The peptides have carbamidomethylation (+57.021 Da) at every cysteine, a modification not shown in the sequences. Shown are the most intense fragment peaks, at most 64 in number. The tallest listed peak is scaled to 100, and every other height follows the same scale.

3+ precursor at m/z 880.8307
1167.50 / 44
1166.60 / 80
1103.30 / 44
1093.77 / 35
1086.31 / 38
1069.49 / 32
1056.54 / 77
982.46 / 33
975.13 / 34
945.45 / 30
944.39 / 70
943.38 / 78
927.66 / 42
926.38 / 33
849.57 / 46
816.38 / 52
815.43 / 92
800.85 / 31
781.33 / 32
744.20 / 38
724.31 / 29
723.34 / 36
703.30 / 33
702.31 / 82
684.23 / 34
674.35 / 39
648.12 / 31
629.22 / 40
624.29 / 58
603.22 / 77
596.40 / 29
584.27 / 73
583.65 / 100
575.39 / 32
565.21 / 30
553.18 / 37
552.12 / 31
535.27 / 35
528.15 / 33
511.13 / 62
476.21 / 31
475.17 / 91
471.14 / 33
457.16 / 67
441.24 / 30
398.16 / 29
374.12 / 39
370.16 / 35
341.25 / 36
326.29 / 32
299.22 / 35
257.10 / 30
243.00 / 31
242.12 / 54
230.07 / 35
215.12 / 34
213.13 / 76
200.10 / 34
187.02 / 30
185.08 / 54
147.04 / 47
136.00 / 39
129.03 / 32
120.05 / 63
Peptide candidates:
#1 IVLQGLVGNDFTAQQLQLVQTQVK	very high
Modifications: none
Formula: C118H198N32O36
Explained intensity: 39%
Cleavages seen: 13 of 23
Neutral mass: 2639.470 Da
Order taken from the database: I1-V2, L3-G5, G8-T12, A13-Q15, Q22-V23
Peak labels: y7 815.43, y4 475.17, y6 702.31, y8 943.38, y5 603.22, y9 1056.54, b2 213.13, imm(F) 120.05, b5 511.13, b6 624.29, a2 185.08, y1 147.04, b16²⁺ 849.57, b12²⁺ 629.22, y3 374.12, b7 723.34, y6 iso1 703.30, y1-H2O 129.03, y4 iso1 476.21, a6 596.40

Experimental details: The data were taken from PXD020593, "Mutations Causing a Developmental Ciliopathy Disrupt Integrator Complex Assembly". The study's record names Drosophila melanogaster and Homo sapiens. Experimental condition: strain: S2. Protease used: trypsin. The mass spectrometer was Orbitrap Fusion. Fragment masses are of low resolution, good to about 0.5 m/z.